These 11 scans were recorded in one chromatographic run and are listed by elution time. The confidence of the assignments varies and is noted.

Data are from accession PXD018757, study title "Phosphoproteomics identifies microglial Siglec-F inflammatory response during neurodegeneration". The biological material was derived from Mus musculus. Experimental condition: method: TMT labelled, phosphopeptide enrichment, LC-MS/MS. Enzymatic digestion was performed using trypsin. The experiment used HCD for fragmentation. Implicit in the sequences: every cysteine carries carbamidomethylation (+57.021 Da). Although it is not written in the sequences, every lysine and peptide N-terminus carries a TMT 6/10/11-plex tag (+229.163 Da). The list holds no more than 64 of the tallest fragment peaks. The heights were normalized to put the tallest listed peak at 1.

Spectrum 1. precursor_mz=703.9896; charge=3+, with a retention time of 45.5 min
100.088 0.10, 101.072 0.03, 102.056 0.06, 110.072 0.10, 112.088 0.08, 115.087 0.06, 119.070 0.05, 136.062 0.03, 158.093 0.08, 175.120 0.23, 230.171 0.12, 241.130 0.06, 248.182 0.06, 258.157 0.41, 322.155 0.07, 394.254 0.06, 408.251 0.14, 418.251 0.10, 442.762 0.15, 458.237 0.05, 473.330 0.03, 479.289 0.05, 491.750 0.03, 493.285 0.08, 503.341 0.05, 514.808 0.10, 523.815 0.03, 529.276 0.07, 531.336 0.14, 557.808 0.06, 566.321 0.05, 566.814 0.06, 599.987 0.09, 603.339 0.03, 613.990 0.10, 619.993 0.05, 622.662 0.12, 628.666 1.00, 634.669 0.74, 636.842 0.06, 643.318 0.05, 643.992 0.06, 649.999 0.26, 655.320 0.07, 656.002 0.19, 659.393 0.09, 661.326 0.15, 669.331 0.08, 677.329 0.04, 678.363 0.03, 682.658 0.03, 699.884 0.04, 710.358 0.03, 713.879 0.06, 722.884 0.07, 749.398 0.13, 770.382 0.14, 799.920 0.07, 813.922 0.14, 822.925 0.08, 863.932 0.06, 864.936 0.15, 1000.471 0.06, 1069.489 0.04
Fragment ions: y(1) +R (175.12); y(2) +M[Oxidation] (322.16); b(2) +ST (418.25); b(3) +I (531.34); b(4) +Q (659.39); b(5)^2+ +R (408.25); b(6)^2+ +S[Phospho] (491.75); y(1)-NH3 (158.09); y(2)-CH4SO (258.16); y(4)-CH4SO (458.24); y(5)-CH4SO (529.28); b(6)-H3PO4^2+ (442.76); b(7)-H3PO4^2+ (493.29); b(8)-H3PO4^2+ (557.81); b(10)-H3PO4^2+ (636.84); b(11)-H3PO4^2+ (710.36); a(3) (503.34); p-CH4SO^3+ (682.66); Q immonium (101.07); E immonium (102.06); R-NH3 immonium (112.09); cleaved tag (230.17)
Best match: STIQRS[Phospho]TETGM[Oxidation]AAEM[Oxidation]R, fairly high, 95%
Mods: phosphorylation on S6, oxidation on M11 and oxidation on M15; Elemental formula: C77[13C]4H142N24[15N]O34PS2; Calculated mass: 2108.9435 Da

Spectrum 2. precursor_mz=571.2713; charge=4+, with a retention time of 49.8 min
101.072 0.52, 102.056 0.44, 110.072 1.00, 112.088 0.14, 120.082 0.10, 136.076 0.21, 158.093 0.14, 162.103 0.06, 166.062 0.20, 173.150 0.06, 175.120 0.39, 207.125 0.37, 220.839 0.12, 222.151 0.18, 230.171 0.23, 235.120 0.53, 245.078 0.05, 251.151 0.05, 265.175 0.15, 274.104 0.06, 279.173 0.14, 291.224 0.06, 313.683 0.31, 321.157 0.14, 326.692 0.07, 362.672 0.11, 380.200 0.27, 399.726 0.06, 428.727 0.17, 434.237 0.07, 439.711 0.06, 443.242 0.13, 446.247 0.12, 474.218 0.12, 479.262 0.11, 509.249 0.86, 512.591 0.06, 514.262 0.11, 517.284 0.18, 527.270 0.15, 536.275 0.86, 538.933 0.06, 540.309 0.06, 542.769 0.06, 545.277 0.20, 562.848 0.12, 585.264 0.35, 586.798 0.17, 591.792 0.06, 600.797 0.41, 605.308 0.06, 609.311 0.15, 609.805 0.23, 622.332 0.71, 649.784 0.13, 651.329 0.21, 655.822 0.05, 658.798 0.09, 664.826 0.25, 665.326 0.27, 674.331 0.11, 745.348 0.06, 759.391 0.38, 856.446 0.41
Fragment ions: y(1) +R (175.12); y(4) +GNY (509.25); y(5) +I (622.33); y(6) +H (759.39); y(6)^2+ (380.20); y(7) +P (856.45); y(7)^2+ (428.73); b(2)^2+ +GR (222.15); b(3)^2+ +N (279.17); b(4)^2+ +S[Phospho] (362.67); b(9)^2+ (585.26); b(10)^2+ +E (649.78); y(1)-NH3 (158.09); y(2)-NH3 (321.16); y(5)-NH3 (605.31); b(3)-NH3 (540.31); b(4)-H3PO4^2+ (313.68); b(6)-H3PO4^2+ (399.73); b(6)-H2O^2+ (439.71); b(7)-H3PO4^2+ (443.24); b(9)-H3PO4^2+ (536.28); b(10)-H3PO4^2+ (600.80); b(11)-H3PO4^2+ (664.83); internal-PH-CO (207.13); internal-PH (235.12); internal-DE (245.08); internal-HI (251.15); internal-SAD (274.10); Q immonium (101.07); E immonium (102.06); H immonium (110.07); R-NH3 immonium (112.09); Y immonium (136.08); cleaved tag (230.17); b(11)-H3PO4^2+ iso1 (665.33)
Best match: GRNS[Phospho]ATSADEQPHIGNYR, high, 98%
Mods: phosphorylation on S4; Elemental formula: C88[13C]4H146N30[15N]O35P; Calculated mass: 2281.0440 Da

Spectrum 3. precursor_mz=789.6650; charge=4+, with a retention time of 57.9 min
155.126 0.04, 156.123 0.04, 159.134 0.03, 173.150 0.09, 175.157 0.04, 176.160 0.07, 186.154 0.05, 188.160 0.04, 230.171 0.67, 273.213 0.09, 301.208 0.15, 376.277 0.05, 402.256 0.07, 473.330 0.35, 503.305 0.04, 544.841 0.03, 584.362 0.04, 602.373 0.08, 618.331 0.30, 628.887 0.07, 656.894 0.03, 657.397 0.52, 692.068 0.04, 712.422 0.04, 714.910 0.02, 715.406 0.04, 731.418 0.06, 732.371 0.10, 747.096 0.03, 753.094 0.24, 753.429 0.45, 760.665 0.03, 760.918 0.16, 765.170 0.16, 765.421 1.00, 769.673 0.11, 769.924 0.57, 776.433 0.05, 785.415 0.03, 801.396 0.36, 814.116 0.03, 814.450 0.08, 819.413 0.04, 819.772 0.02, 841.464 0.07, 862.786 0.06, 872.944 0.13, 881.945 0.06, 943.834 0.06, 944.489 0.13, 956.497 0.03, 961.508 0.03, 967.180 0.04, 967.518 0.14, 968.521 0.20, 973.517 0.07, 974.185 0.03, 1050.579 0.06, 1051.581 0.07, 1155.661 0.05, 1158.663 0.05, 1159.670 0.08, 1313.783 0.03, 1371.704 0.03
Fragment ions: y(1) +K (376.28); y(2) +P (473.33); y(3) +E (602.37); y(4) +E (731.42); y(5)^2+ +K (544.84); y(7)^2+ +PA (628.89); y(8) +G (1313.78); y(8)^2+ (657.40); y(9)^2+ +D (714.91); y(15)^3+ (753.09); b(1) +A (301.21); b(2) +T (402.26); b(3) +T (503.31); b(4) +D (618.33); b(5) +N (732.37); y(3)-H2O (584.36); b(6)-H3PO4 (801.40); b(13)-H3PO4^2+ (872.94); a(1) (273.21); p-H3PO4^4+ (765.17); p-NH3^4+ (785.42); cleaved tag (230.17); y(15)^3+ iso1 (753.43)
Best match: ATTDNS[Phospho]PSSKAEDGPAKEEPK, low, 45%; alternatively ATTDNSPS[Phospho]SKAEDGPAKEEPK, very low, 30%; alternatively ATTDNSPSS[Phospho]KAEDGPAKEEPK, very low, 25%
The doubt is over which residue is modified.

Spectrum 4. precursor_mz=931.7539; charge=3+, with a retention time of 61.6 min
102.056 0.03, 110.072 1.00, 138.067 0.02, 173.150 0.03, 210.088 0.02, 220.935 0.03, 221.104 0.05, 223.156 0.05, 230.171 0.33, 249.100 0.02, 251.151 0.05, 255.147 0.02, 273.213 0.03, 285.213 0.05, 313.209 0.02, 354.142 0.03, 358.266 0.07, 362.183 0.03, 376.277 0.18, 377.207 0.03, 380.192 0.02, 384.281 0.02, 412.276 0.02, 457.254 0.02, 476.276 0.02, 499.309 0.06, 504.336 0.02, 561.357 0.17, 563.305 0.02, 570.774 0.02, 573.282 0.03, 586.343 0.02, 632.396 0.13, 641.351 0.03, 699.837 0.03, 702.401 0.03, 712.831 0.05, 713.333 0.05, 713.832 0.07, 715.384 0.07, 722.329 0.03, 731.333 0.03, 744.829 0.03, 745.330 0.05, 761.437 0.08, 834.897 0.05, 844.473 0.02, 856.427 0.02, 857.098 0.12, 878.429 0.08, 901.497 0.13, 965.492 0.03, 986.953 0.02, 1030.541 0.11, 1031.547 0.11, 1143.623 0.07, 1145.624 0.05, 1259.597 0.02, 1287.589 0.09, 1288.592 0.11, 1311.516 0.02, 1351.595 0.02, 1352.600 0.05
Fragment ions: y(1) +K (376.28); y(2) +Q (504.34); y(3) +G (561.36); y(4) +A (632.40); y(5) +E (761.44); y(7) +GM[Oxidation] (965.49); b(1) +M[Oxidation] (377.21); b(2) +V (476.28); b(3) +S (563.31); y(1)-H2O (358.27); y(6)-CH4SO (844.47); y(7)-CH4SO (901.50); y(8)-CH4SO (1030.54); y(9)-CH4SO (1143.62); b(2)-CH4SO (412.28); b(3)-CH4SO (499.31); b(11)-H3PO4 (1351.60); b(12)-H3PO4^2+ (744.83); internal-HL-CO (223.16); internal-HL (251.15); internal-SEH (354.14); internal-EHL-H2O (362.18); internal-EHL (380.19); E immonium (102.06); H immonium (110.07); cleaved tag (230.17); y(8)-CH4SO iso1 (1031.55)
Best match: M[Oxidation]VSS[Phospho]EGSTESEHLEGM[Oxidation]EAGQK, low, 40%; alternatively M[Oxidation]VSSEGS[Phospho]TESEHLEGM[Oxidation]EAGQK, very low, 25%; alternatively M[Oxidation]VSSEGSTES[Phospho]EHLEGM[Oxidation]EAGQK, very low, 15%; alternatively M[Oxidation]VSSEGST[Phospho]ESEHLEGM[Oxidation]EAGQK, very low, 15%
The doubt is over which residue is modified.

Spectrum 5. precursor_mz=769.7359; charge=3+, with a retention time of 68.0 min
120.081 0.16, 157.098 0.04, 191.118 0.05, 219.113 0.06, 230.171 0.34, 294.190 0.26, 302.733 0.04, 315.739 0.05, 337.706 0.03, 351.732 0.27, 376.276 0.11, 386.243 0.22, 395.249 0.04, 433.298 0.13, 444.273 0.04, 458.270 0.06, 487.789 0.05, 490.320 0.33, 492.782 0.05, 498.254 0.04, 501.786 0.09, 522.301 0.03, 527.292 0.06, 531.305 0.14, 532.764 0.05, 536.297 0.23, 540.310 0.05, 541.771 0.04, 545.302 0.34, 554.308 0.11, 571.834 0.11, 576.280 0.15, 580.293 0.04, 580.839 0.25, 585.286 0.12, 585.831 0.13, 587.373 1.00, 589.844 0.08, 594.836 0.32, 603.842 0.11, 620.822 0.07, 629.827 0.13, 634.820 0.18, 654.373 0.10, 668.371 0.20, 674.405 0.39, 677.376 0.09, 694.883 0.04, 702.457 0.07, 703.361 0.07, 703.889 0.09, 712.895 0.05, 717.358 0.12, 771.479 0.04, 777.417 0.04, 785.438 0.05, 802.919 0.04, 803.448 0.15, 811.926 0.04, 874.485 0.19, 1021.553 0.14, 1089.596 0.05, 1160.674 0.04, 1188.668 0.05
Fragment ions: y(1) +K (376.28); y(2) +G (433.30); y(3) +G (490.32); y(4) +P (587.37); y(4)^2+ (294.19); y(5) +S (674.41); y(5)^2+ (337.71); y(6) +E (803.45); y(7) +A (874.49); y(8) +F (1021.55); b(2) +KD (702.46); b(2)^2+ (351.73); b(3)^2+ +S (395.25); b(9)^2+ (717.36); y(6)-H2O (785.44); b(3)-H2O (771.48); b(3)-H2O^2+ (386.24); b(5)-H3PO4^2+ (458.27); b(5)-H2O^2+ (498.25); b(6)-H3PO4^2+ (501.79); b(6)-H2O^2+ (541.77); b(7)-H3PO4 (1089.60); b(7)-H3PO4^2+ (545.30); b(7)-H2O^2+ (585.29); b(8)-H3PO4 (1188.67); b(8)-H3PO4^2+ (594.84); b(8)-H2O^2+ (634.82); b(9)-H3PO4^2+ (668.37); b(10)-H3PO4^2+ (703.89); b(12)-H3PO4^2+ (811.93); internal-FA-CO (191.12); internal-FA (219.11); F immonium (120.08); cleaved tag (230.17)
Best match: KDSGS[Phospho]SSVFAESPGGK, low, 50%; alternatively KDS[Phospho]GSSSVFAESPGGK, low, 40%
The doubt is over which residue is modified.

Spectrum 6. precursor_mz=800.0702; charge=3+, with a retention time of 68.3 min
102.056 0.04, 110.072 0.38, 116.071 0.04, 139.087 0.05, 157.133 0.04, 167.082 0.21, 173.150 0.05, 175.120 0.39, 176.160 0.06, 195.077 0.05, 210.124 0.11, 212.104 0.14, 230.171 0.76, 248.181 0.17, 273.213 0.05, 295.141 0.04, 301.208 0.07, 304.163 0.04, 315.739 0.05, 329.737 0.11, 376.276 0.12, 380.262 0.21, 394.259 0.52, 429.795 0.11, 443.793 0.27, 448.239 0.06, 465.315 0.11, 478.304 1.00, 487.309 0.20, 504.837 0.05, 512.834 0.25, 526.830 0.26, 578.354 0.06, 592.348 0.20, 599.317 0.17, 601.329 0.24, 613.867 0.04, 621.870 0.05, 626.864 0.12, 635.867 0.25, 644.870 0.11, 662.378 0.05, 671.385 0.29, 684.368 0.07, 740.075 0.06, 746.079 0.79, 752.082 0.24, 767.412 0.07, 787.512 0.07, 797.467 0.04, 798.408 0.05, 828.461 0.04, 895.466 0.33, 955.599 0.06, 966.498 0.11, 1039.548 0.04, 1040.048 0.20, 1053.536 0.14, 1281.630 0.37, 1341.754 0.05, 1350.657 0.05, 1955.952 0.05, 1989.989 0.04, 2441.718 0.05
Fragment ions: y(1) +R (175.12); y(2) +E (304.16); y(5) +PSI (601.33); b(1) +A (301.21); b(2)^2+ +K (329.74); b(3) +E (787.51); b(3)^2+ (394.26); b(4)^2+ +V (443.79); y(6)-CH4SO (684.37); y(7)-CH4SO (798.41); y(8)-CH4SO (895.47); y(9)-CH4SO (966.50); y(10)-CH4SO (1053.54); y(12)-CH4SO (1281.63); b(5)-H3PO4 (955.60); b(5)-H3PO4^2+ (478.30); b(6)-H3PO4^2+ (526.83); b(7)-H3PO4^2+ (592.35); b(8)-H3PO4^2+ (635.87); b(9)-H3PO4 (1341.75); b(9)-H3PO4^2+ (671.39); a(1) (273.21); p-H3PO4^3+ (767.41); E immonium (102.06); cleaved tag (230.17)
Best match: AKEVS[Phospho]PMSAPNM[Oxidation]PSIER, high, 99%
Mods: phosphorylation on S5 and oxidation on M12; Elemental formula: C93[13C]8H171N24[15N]2O34PS2; Calculated mass: 2397.1839 Da

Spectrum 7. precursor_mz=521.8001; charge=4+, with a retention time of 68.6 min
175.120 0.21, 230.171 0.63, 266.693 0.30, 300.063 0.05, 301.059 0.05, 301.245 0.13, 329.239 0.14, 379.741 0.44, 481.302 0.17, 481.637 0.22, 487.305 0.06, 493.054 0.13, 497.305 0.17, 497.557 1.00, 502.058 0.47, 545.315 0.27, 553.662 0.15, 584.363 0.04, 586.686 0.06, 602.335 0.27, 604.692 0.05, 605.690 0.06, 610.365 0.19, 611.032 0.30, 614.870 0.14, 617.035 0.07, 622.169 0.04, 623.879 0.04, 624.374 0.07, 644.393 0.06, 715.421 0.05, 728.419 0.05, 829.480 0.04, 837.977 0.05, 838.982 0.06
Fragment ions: y(1) +R (175.12); y(2)^2+ +K (266.69); y(4)^2+ +PE (379.74); b(1) +V (329.24); b(3) +TD (545.32); b(4) +G (602.34); b(5) +I (715.42); y(3)-NH3 (644.39); b(8)-H3PO4^2+ (614.87); a(1) (301.25); p-H3PO4^4+ (497.31); internal-PEK (584.36); cleaved tag (230.17)
Best match: VTDGISKS[Phospho]PEKR, fairly high, 90%; alternatively VTDGIS[Phospho]KSPEKR, very low, 10%
The doubt is over which residue is modified.
Mods: phosphorylation on S8; Elemental formula: C79[13C]12H158N20[15N]3O29P; Calculated mass: 2083.1647 Da

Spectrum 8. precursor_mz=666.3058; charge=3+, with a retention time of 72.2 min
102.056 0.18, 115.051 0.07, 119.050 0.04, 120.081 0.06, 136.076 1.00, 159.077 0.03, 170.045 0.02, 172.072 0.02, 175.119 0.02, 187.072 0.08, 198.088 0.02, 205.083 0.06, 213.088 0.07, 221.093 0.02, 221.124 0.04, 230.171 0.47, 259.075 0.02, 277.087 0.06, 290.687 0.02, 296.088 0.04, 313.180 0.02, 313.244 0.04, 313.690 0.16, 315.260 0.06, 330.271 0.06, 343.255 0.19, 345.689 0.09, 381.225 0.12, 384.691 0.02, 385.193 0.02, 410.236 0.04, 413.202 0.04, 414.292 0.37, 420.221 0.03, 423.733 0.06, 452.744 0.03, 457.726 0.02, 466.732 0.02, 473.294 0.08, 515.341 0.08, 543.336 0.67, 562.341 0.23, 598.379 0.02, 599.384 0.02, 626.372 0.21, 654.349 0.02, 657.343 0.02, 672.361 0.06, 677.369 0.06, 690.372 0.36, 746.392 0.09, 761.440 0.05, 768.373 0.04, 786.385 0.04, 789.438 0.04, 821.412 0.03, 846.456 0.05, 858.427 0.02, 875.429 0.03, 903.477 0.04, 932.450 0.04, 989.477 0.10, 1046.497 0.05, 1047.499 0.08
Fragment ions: y(2) +DA (205.08); y(3) +K (562.34); y(4) +D (677.37); b(1) +L (343.26); b(2) +A (414.29); b(3) +E (543.34); b(4) +M[Oxidation] (690.37); y(2)-H2O (187.07); y(5)-H3PO4 (746.39); y(6)-H3PO4 (875.43); y(7)-H3PO4 (932.45); y(7)-H3PO4^2+ (466.73); y(8)-H3PO4 (989.48); y(9)-H3PO4 (1046.50); b(4)-CH4SO (626.37); b(4)-H2O (672.36); b(5)-CH4SO (789.44); b(6)-CH4SO (846.46); b(7)-CH4SO (903.48); a(1) (315.26); a(3) (515.34); internal-GG (115.05); internal-GGG (172.07); internal-YG (221.09); internal-EM[Oxidation]-H2O (259.08); internal-EM[Oxidation] (277.09); internal-DK (473.29); E immonium (102.06); Y immonium (136.08); cleaved tag (230.17)
Best match: LAEM[Oxidation]YGGGES[Phospho]DKDA, high, 98%
Mods: oxidation on M4 and phosphorylation on S10; Elemental formula: C75[13C]8H132N17[15N]2O33PS; Calculated mass: 1995.8902 Da

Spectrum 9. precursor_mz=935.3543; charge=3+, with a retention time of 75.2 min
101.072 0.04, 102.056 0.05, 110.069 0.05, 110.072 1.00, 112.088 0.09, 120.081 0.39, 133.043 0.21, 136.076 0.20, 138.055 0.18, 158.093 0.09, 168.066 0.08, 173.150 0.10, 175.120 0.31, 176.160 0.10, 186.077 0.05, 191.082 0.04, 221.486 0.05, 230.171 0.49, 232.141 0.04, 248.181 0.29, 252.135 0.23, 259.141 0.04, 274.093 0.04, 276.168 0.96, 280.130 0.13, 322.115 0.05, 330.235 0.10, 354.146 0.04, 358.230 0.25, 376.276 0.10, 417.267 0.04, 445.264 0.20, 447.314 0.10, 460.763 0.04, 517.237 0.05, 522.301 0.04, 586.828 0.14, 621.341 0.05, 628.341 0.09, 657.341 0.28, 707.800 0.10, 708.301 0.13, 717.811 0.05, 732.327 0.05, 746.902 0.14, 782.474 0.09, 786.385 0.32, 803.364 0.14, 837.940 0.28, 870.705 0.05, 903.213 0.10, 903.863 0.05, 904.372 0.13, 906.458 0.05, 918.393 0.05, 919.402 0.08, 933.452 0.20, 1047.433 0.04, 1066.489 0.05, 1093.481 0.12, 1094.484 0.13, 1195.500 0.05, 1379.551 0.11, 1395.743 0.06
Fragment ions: y(1) +R (175.12); y(2) +T (276.17); b(1) +Q (358.23); b(2) +S (445.26); b(4) +PD (657.34); b(5) +E (786.39); b(6) +F (933.45); b(7) +C (1093.48); y(1)-NH3 (158.09); y(2)-NH3 (259.14); y(5)-H3PO4 (517.24); y(7)-H3PO4 (732.33); y(8)-H3PO4 (803.36); y(9)-H3PO4 (918.39); y(10)-H3PO4 (1047.43); b(10)-H3PO4^2+ (707.80); a(1) (330.24); a(2) (417.27); Q immonium (101.07); E immonium (102.06); H immonium (110.07); R-NH3 immonium (112.09); F immonium (120.08); C(cam) immonium (133.04); cleaved tag (230.17); b(10)-H3PO4^2+ iso1 (708.30); b(7) iso1 (1094.48)
Best match: QSPDEFCHS[Phospho]DFEDASQGS[Phospho]DTR, fairly high, 85%; alternatively QSPDEFCHS[Phospho]DFEDAS[Phospho]QGSDTR, very low, 15%
The doubt is over which residue is modified.
Mods: phosphorylation on S9 and phosphorylation on S18; Elemental formula: C105[13C]4H161N30[15N]O50P2S; Calculated mass: 2803.0309 Da

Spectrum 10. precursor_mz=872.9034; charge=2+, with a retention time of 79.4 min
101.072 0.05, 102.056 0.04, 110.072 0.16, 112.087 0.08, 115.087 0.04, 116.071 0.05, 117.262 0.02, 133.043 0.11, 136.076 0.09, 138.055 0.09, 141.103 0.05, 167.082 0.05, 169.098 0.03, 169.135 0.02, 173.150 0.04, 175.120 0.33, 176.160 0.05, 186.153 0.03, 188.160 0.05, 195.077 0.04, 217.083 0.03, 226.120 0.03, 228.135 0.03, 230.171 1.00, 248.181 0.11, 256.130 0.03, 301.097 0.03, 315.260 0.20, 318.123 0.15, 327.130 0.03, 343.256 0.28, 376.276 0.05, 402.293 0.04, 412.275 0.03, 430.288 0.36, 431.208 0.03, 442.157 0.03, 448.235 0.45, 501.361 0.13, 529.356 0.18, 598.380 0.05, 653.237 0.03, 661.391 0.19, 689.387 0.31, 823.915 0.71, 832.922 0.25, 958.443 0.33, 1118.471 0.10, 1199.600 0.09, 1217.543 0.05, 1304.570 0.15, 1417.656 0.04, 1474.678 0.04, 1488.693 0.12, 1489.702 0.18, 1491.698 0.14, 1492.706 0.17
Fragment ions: y(1) +R (175.12); y(3) +IC (448.24); b(1) +L (343.26); b(2) +S (430.29); b(3) +V (529.36); b(4) +C (689.39); y(2)-NH3 (318.12); y(3)-NH3 (431.21); y(8)-H3PO4 (958.44); y(9)-H3PO4 (1118.47); y(10)-H3PO4 (1217.54); y(11)-H3PO4 (1304.57); b(2)-H2O (412.28); b(9)-H3PO4 (1199.60); a(1) (315.26); a(2) (402.29); a(3) (501.36); a(4) (661.39); p-H3PO4^2+ (823.92); Q immonium (101.07); R-NH3 immonium (112.09); C(cam) immonium (133.04); cleaved tag (230.17)
Best match: LSVCPS[Phospho]TQDICR, low, 55%; alternatively LSVCPST[Phospho]QDICR, low, 40%
The doubt is over which residue is modified.

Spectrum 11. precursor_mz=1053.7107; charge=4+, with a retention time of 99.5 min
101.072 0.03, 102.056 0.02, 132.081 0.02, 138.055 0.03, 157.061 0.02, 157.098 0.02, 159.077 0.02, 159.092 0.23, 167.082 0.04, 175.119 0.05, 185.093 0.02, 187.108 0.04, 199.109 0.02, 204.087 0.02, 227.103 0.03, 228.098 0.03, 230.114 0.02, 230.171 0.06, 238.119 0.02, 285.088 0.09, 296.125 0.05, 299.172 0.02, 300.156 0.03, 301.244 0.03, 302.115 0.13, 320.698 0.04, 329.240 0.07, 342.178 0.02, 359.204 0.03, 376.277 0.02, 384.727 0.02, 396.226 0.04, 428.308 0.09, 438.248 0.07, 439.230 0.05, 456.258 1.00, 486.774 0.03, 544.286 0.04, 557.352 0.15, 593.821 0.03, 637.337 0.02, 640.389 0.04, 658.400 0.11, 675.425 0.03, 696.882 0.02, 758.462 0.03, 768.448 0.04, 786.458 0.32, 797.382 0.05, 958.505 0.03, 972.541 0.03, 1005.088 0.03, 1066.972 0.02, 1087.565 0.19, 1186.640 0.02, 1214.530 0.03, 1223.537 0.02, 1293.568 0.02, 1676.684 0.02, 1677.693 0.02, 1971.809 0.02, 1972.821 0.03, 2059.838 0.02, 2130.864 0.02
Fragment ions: y(1) +R (175.12); y(3) +PS (359.20); y(4) +P (456.26); y(7) +PED (797.38); b(1) +V (329.24); b(2) +V (428.31); b(3) +E (557.35); b(4) +T (658.40); b(5) +Q (786.46); b(6) +W (972.54); b(7) +D (1087.57); b(8) +V (1186.64); y(3)-NH3 (342.18); y(4)-H2O (438.25); y(4)-NH3 (439.23); b(4)-H2O (640.39); b(5)-H2O (768.45); a(1) (301.24); a(5) (758.46); internal-SP-CO (157.10); internal-SA (159.08); internal-SP-H2O (167.08); internal-SP (185.09); internal-VS (187.11); internal-PE-CO (199.11); internal-PE (227.10); internal-TQ (230.11); internal-WD (302.12); Q immonium (101.07); E immonium (102.06); W immonium (159.09); cleaved tag (230.17)
Best match: VVETQWDVSSAAS[Phospho]PESPEECARPEEPAS[Phospho]PEDPPSR, very low, 25%; alternatively VVETQWDVSSAASPES[Phospho]PEECARPEEPAS[Phospho]PEDPPSR, very low, 25%; alternatively VVETQWDVSSAAS[Phospho]PES[Phospho]PEECARPEEPASPEDPPSR, very low, 15%; alternatively VVETQWDVSS[Phospho]AASPESPEECARPEEPAS[Phospho]PEDPPSR, very low, 10%
The doubt is over which residue is modified.